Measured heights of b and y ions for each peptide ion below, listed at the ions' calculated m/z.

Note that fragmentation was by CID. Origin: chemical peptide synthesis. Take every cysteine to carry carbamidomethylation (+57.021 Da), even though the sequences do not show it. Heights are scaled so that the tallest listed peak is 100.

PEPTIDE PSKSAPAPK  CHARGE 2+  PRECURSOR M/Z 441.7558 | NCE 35
147.11	5% <y1>
185.09	17% <b2>
244.17	48% <y2>
284.66	1% <b6^2+>
313.19	23% <b3>
315.20	3% <y3>
320.18	2% <b7^2+>
349.71	29% <y7^2+>
368.70	9% <b8^2+>
393.23	46% <y8^2+>
400.22	9% <b4>
412.26	24% <y4>
471.26	8% <b5>
483.29	20% <y5>
568.31	12% <b6>
570.32	100% <y6>
639.35	38% <b7>
698.42	46% <y7>
736.40	3% <b8>
785.45	28% <y8>

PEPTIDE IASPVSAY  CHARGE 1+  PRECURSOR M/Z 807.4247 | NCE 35
340.15	4% <y3>
369.21	1% <b4>
468.28	25% <b5>
536.27	100% <y5>
555.31	19% <b6>
623.30	54% <y6>
626.35	93% <b7>

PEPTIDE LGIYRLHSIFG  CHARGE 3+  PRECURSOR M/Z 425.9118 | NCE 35
171.11	3% <b2>
223.11	34% <y2>
336.19	2% <y3>
470.77	29% <b8^2+>
496.77	10% <y8^2+>
527.31	100% <b9^2+>
553.31	20% <y9^2+>
581.82	55% <y10^2+>
600.85	79% <b10^2+>

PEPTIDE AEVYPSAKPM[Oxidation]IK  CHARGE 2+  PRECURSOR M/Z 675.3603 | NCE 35
201.09	7% <b2>
300.16	23% <b3>
444.25	34% <y8^2+>
463.22	7% <b4>
472.25	1% <b9^2+>
504.29	11% <y4>
525.79	37% <y9^2+>
545.77	1% <b10^2+>
560.27	2% <b5>
575.32	28% <y10^2+>
602.31	1% <b11^2+>
632.38	5% <y5>
639.84	5% <y11^2+>
647.30	5% <b6>
703.42	3% <y6>
718.34	3% <b7>
790.45	7% <y7>
846.44	2% <b8>
887.50	100% <y8>
1050.57	10% <y9>
1149.63	3% <y10>
1203.61	3% <b11>